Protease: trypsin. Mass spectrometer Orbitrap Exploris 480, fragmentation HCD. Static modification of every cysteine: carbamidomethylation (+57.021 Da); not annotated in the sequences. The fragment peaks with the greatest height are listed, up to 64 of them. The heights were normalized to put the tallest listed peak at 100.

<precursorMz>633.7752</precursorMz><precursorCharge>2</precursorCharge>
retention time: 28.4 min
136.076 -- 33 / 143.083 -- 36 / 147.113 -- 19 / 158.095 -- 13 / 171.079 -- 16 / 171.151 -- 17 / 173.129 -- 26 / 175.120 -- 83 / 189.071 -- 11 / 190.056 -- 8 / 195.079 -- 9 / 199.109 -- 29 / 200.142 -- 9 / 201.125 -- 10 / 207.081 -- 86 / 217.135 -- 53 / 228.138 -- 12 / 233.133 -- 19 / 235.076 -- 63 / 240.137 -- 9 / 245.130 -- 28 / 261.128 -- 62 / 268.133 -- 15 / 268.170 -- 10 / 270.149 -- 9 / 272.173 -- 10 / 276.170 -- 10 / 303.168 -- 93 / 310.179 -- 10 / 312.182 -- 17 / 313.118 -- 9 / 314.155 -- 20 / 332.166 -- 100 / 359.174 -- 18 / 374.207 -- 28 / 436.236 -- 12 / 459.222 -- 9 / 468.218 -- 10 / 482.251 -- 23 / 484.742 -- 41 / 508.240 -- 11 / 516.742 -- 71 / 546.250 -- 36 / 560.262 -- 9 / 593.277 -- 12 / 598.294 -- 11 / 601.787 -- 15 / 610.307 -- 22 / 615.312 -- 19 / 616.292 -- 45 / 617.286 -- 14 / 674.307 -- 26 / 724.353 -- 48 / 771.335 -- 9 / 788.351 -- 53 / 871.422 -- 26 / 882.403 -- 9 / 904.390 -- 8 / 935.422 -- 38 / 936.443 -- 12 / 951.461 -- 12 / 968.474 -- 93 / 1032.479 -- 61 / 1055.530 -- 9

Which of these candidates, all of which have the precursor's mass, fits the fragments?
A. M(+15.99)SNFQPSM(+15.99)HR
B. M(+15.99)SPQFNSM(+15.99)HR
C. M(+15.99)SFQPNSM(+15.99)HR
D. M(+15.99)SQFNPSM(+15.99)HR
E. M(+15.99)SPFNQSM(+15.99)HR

E.

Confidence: 99%
Assigned peaks: y8-CH4SO (968.474); a2 (207.081); y1 (175.120); y8++ (516.742); b2 (235.076); y8 (1032.479); y6 (788.351); y6-CH4SO (724.353); y8-CH4SO++ (484.742); y7 (935.422); y4 (546.250); y7-CH4SO (871.422); y5 (674.307); y4-CH4SO (482.251); y5-CH4SO (610.307); int PFN (359.174); y2 (312.182); b2-CH4SO (171.079); b3-CH4SO (268.133); y1-NH3 (158.095); y7++ (468.218); y3 (459.222); y6-NH3 (771.335); y9++ (560.262)